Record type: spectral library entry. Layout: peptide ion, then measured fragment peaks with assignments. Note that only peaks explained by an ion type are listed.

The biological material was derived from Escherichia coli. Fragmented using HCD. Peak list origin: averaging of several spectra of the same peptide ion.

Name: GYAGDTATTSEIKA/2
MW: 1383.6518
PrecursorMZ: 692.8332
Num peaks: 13
136.0758 45 immonium Y
193.0972 100 a2
218.1504 27 y2
221.0916 85 b2
244.0918 14 int AGD
292.1283 18 b3
331.2333 21 y3
749.4023 17 y7
820.4359 16 y8
921.4828 16 y9
1036.5092 14 y10
1093.5349 32 y11
1164.5750 24 y12
P(correct): 99%